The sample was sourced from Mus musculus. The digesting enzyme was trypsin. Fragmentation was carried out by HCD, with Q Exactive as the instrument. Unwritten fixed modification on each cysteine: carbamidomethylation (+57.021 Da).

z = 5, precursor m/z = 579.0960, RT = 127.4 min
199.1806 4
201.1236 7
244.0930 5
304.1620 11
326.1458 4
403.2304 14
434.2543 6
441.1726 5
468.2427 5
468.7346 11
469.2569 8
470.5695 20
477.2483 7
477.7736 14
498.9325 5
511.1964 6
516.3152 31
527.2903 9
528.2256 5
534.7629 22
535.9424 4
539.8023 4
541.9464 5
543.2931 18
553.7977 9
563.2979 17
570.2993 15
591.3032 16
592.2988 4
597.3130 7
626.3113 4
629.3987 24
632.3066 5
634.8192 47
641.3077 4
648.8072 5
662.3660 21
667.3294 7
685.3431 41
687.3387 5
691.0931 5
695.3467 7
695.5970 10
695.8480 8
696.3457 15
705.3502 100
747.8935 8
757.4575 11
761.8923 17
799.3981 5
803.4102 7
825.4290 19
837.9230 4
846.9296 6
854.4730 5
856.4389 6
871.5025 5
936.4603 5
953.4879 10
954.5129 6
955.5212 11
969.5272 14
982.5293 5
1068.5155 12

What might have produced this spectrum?
LLRFQSSHHSTDITSLDQYVERMK
How sure: 99%

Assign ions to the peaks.
199.1806: a2 | 201.1236: internal SL | 244.0930: internal DQ | 326.1458: internal HST | 434.2543: y3 | 441.1726: internal HSTD | 468.2427: y7-18^2+ | 468.7346: y7-17^2+ | 470.5695: b12^3+ | 477.2483: y7^2+ | 534.7629: y8^2+ | 541.9464: b14^3+ | 553.7977: b9^2+ | 563.2979: y4 | 591.3032: y9^2+ | 597.3130: b10^2+ | 626.3113: y10-17^2+ | 634.8192: y10^2+ | 662.3660: y5 | 685.3431: y11^2+ | 687.3387: y17^3+ | 696.3457: b12-18^2+ | 705.3502: b12^2+ | 761.8923: b13^2+ | 799.3981: y13^2+ | 803.4102: b14-18^2+ | 825.4290: y6 | 846.9296: b15-18^2+ | 936.4603: y7-17 | 953.4879: y7 | 969.5272: b8 | 1068.5155: y8

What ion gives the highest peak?
m/z: 705.3502 | Ion: b12^2+ | Description: the first 12 residues (LLRFQSSHHSTD), charge 2+